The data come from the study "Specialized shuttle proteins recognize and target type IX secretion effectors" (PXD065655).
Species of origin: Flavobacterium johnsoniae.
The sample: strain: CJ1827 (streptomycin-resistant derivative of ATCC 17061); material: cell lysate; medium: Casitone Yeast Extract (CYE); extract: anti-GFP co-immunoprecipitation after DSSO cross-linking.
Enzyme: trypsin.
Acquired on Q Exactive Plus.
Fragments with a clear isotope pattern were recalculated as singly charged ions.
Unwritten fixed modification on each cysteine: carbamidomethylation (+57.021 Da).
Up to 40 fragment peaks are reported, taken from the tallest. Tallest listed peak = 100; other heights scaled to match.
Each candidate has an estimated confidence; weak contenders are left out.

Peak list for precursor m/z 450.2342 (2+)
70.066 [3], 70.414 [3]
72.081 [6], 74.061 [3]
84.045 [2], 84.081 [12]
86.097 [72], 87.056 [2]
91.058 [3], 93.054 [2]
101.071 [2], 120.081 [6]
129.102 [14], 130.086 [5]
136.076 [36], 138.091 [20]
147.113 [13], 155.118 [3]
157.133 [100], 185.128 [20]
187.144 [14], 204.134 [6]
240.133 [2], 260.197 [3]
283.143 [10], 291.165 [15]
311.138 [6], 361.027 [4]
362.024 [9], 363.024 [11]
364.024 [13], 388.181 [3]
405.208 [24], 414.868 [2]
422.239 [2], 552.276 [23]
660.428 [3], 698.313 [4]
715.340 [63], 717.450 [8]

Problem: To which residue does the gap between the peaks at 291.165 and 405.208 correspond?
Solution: gap=114.043; residue=asparagine (N); residue mass=114.043

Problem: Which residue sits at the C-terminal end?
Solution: Lysine, K.

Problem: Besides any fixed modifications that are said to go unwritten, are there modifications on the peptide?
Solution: None.

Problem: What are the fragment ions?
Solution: 157.13 [a2], 86.10 [imm(L/I)], 715.34 [y6], 136.08 [imm(Y)], 405.21 [y4], 552.28 [y5], 185.13 [b2], 291.17 [y3], 129.10 [y1-H2O], 147.11 [y1], 84.08 [imm(K-NH3)], 283.14 [internal-YF-CO], 311.14 [internal-YF], 204.13 [y2], 120.08 [imm(F)], 130.09 [y1-NH3], 698.31 [y6-NH3], 388.18 [y4-NH3], 87.06 [imm(N)]

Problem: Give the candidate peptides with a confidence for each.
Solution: AIYFNSGK
Confidence in the match: 99%
Also possible: none

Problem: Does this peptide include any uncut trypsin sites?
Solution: None.

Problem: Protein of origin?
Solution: Thrombospondin type 3 repeat-containing protein (SAMN05444388_109118, A0A1M5S404), residues 372 to 379; it is shared, with other genes numbering 1.